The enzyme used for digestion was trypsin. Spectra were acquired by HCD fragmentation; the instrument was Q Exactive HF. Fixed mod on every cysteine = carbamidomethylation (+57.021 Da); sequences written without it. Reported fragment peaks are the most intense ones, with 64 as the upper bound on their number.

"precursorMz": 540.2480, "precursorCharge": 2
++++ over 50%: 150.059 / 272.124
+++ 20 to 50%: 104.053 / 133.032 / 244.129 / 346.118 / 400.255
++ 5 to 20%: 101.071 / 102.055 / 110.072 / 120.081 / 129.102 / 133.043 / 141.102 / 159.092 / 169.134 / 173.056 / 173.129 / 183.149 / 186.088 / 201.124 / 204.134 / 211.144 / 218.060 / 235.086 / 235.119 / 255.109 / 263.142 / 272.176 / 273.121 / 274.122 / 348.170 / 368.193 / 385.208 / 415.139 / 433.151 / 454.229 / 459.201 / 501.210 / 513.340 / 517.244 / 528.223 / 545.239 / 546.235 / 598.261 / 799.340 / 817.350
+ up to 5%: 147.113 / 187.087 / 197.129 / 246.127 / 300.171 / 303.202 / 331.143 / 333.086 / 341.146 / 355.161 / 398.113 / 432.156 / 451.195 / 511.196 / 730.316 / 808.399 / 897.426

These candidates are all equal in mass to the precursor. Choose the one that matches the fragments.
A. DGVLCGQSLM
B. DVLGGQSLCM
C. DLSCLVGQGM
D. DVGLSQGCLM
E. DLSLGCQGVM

Best fit: A
The b and y ions that match come to 8 for A, 2 for B, 1 for C, 5 for D and 1 for E.

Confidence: 99%
Explained peaks:
  101.071 Q immonium
  104.053 M immonium
  133.043 C(cam) immonium
  150.059 y1
  173.056 b2
  244.129 a3
  255.109 internal-GQS-H2O
  263.142 y2
  272.124 b3
  273.121 internal-GQS
  331.143 internal-LCG
  346.118 internal-CGQ
  385.208 b4
  433.151 internal-CGQS
  459.201 internal-LCGQ
  517.244 y5-H2O
  545.239 b5
  730.316 b7
  799.340 b8-H2O
  817.350 b8